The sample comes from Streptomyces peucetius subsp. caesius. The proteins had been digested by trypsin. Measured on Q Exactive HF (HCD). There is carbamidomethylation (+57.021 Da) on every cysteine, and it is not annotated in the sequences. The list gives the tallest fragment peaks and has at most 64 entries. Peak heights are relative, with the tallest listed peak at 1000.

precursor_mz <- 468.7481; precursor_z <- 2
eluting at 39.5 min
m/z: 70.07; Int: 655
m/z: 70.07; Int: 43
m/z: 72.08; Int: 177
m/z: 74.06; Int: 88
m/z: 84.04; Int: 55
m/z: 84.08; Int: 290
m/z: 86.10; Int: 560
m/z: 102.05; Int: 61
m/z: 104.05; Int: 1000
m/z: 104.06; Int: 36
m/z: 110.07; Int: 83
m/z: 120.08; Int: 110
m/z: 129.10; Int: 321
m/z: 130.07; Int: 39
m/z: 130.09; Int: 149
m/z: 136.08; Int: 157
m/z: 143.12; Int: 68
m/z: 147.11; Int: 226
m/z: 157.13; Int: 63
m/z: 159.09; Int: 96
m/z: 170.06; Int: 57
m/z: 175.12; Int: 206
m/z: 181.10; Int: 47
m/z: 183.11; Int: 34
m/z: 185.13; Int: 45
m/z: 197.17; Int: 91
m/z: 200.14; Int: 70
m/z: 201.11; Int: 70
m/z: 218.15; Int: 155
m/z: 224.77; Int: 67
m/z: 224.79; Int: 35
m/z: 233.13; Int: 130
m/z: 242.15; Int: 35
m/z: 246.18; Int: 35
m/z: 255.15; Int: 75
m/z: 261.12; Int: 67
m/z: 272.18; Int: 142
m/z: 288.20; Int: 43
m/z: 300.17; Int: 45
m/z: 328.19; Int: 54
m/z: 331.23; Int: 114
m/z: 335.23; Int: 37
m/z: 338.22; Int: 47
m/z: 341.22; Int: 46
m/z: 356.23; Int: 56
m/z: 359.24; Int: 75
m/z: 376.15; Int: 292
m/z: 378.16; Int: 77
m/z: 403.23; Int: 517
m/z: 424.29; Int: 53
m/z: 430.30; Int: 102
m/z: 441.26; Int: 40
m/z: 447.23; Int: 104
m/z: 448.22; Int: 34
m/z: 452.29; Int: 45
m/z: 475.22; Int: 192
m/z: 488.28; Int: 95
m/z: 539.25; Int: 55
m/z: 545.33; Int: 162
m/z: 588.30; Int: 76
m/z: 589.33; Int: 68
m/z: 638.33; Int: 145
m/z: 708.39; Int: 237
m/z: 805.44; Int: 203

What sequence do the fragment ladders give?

Precursor at m/z 468.7481 and 2+, hence neutral mass 935.482 Da.

Stepping through the y ions from the C-terminus, beginning from water plus a proton (19.018):
y1 147.11: +128.09 = K
y2 218.15: +71.04 = A
y3 331.23: +113.08 = L/I
y4 430.30: +99.07 = V
y5 545.33: +115.03 = D
y6 708.39: +163.06 = Y
y7 805.44: +97.05 = P
Difference between MH+ and the last y ion: 131.05 = M

MPYDVLAK, calculated mass 935.479 Da, is the peptide that was matched. Note that the steps do not separate L from I.

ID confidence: secure
Fragment ions:
104.05: imm M
70.07: imm P
86.10: imm L/I
403.23: y7^2
129.10: y1-H2O
376.15: internal PYD
84.08: imm K-NH3
708.39: y6
147.11: y1
805.44: y7
475.22: internal PYDV
72.08: imm V
545.33: y5
136.08: imm Y
218.15: y2
130.09: y1-NH3
233.13: internal PY-CO
331.23: y3
430.30: y4
378.16: internal YDV
588.30: internal PYDVL
201.11: a2
200.14: y2-H2O
261.12: internal PY
157.13: internal LA-CO
328.19: internal DVL
185.13: internal LA